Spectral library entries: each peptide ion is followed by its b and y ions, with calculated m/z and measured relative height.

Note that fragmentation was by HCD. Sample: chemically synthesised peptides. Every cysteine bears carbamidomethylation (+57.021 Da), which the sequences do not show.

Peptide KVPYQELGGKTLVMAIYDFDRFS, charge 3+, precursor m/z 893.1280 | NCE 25
949.405;100 (y(7))
228.171;50 (b(2))
707.409;38 (b(13)++)
786.342;38 (y(6))
808.447;38 (b(15)++)
864.990;38 (b(16)++)
1062.489;38 (y(8))
1133.526;38 (y(9))
1225.607;38 (y(21)++)
671.315;25 (y(5))
772.929;25 (b(14)++)
1264.567;25 (y(10))
409.219;12 (y(3))
657.874;12 (b(12)++)

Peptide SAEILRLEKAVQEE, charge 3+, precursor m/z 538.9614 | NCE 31
728.904;100 (y(12)++)
159.076;57 (b(2))
607.841;43 (y(10)++)
664.383;42 (y(11)++)
288.119;27 (b(3))
551.299;19 (y(9)++)
148.060;15 (y(1))
764.422;15 (y(13)++)
401.203;6 (b(4))
405.162;5 (y(3))
277.103;3 (y(2))
703.362;3 (y(6))
734.412;3 (b(13)++)
912.515;3 (b(8))
514.287;2 (b(5))
605.861;2 (b(11)++)
669.891;2 (b(12)++)
670.388;2 (b(6))
1101.590;2 (y(9))
504.230;1 (y(4))
575.267;1 (y(5))

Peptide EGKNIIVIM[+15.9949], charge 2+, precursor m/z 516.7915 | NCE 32
166.053;100 (y(1))
279.137;54 (y(2))
754.446;19 (b(7))
655.377;16 (b(6))
542.293;14 (b(5))
378.206;5 (y(3))
867.530;5 (b(8))
429.209;4 (b(4))
315.166;1 (b(3))
491.290;1 (y(4))

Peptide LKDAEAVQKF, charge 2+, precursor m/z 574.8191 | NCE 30
907.452;100 (y(8))
518.277;45 (y(9)++)
294.181;41 (y(2))
242.186;32 (b(2))
792.425;24 (y(7))
855.457;24 (b(8))
727.398;22 (b(7))
422.240;17 (y(3))
721.388;16 (y(6))
592.345;15 (y(5))
628.330;13 (b(6))
357.213;11 (b(3))
557.293;10 (b(5))
166.086;9 (y(1))
521.308;9 (y(4))
1035.547;8 (y(9))
428.250;5 (b(4))
492.280;4 (b(9)++)
983.552;4 (b(9))

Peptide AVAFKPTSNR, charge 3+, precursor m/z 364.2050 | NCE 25
574.294;100 (y(5))
460.751;47 (y(8)++)
351.698;20 (y(6)++)
171.113;13 (b(2))
702.389;9 (y(6))
510.285;7 (y(9)++)
425.233;5 (y(7)++)
287.651;3 (y(5)++)
477.242;3 (y(4))
175.119;1 (y(1))
376.194;1 (y(3))

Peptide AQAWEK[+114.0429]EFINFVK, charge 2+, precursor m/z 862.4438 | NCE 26
762.896;100 (y(11)++)
1267.668;55 (y(9))
271.140;54 (b(3))
727.377;50 (y(10)++)
200.103;48 (b(2))
1138.625;48 (y(8))
896.488;43 (y(7))
507.293;42 (y(4))
1524.785;33 (y(11))
1453.747;29 (y(10))
767.445;28 (y(6))
1217.595;20 (b(9))
620.377;19 (y(5))
147.113;18 (y(1))
393.250;17 (y(3))
457.219;16 (b(4))
246.181;15 (y(2))
586.262;13 (b(5))
739.857;13 (b(11)++)
828.400;13 (b(6))
957.442;13 (b(7))
1104.511;12 (b(8))
826.925;9 (y(12)++)
634.338;7 (y(9)++)
1331.638;7 (b(10))
1478.706;7 (b(11))
1577.775;6 (b(12))
789.391;5 (b(12)++)
666.323;4 (b(10)++)

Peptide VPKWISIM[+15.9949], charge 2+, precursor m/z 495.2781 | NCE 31
166.053;100 (y(1))
445.744;45 (y(7)++)
890.480;21 (y(7))
279.137;16 (y(2))
793.428;14 (y(6))
711.419;12 (b(6))
366.169;11 (y(3))
824.503;11 (b(7))
624.387;8 (b(5))
511.303;7 (b(4))
197.128;5 (b(2))
325.223;4 (b(3))
479.253;3 (y(4))
665.333;3 (y(5))